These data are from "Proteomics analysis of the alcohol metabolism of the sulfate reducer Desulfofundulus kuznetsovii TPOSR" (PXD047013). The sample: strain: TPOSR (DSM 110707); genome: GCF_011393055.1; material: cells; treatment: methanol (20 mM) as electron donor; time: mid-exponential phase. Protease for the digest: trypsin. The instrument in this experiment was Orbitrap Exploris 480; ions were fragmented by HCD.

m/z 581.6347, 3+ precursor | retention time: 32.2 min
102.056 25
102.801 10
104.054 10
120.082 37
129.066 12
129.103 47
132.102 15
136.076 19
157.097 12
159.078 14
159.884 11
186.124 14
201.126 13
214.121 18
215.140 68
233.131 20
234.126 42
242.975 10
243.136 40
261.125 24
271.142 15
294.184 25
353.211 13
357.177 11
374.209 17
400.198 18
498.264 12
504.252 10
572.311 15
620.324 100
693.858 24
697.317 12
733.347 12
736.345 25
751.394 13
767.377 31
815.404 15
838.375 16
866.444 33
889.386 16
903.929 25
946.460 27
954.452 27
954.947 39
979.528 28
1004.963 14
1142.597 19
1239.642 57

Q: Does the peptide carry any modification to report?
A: The answer is no.

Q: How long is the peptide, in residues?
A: It contains 14 residues.

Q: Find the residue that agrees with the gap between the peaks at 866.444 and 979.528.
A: Observed 113.084, residue mass 113.084, matched to leucine or isoleucine (L/I).

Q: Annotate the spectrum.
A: y_2 +FK (294.184), y_6 (767.377), y_7 +V (866.444), y_8 +L (979.528), y_9 +Y (1142.597), y_10 +P (1239.642), y_10²⁺ (620.324), y_11²⁺ +F (693.858), y_13²⁺ +EN (815.404), b_2 +LE (243.136), b_3 +N (357.177), b_4 +F (504.252), y_1-H2O (129.103), a_2 (215.140), internal PY-CO (233.131), internal PY (261.125), internal PYL (374.209), imm E (102.056), imm F (120.082), imm Y (136.076)

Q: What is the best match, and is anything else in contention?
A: LENFPYLVSDRDFK, near certain, 99%

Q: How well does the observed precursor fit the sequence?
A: By calculation the m/z is 581.6298, which means an error of +8.4 ppm.

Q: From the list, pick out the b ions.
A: b2, b3 and b4.